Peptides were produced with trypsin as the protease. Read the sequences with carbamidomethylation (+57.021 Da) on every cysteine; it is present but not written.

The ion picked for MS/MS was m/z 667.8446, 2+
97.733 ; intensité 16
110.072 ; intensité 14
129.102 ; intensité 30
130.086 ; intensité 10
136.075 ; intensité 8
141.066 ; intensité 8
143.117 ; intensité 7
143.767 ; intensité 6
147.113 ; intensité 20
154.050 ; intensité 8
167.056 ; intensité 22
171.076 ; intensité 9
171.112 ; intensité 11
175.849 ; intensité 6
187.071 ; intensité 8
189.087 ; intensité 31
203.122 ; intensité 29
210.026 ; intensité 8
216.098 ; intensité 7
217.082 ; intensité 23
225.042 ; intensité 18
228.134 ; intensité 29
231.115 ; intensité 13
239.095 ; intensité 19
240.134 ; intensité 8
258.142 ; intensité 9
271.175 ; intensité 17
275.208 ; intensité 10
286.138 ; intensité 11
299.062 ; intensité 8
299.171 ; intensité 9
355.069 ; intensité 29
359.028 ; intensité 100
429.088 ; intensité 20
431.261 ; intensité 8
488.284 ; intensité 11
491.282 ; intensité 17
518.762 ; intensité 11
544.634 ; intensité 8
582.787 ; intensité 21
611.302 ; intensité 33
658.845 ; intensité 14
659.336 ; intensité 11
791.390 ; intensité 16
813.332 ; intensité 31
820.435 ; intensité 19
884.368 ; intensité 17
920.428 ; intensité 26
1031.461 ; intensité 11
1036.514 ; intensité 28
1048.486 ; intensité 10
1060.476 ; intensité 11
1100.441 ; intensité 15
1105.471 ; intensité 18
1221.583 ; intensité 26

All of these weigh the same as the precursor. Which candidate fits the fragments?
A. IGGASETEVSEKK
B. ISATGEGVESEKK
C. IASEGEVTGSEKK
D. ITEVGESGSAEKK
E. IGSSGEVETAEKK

A, peptide IGGASETEVSEKK. Matched b and y ions per candidate: 13 for A, 6 for B, 6 for C, 5 for D and 8 for E.

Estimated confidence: 99%
Peak labels: y1-H2O = 129.102; y1-NH3 = 130.086; a2 = 143.117; y1 = 147.113; b2 = 171.112; int GAS = 216.098; b3 = 228.134; a4 = 271.175; y2 = 275.208; b4 = 299.171; y4 = 491.282; y9^2 = 518.762; y11^2 = 582.787; y12^2 = 611.302; precursor-H2O^2 = 658.845; precursor-NH3^2 = 659.336; y7 = 820.435; y9 = 1036.514; b11 = 1060.476; y12 = 1221.583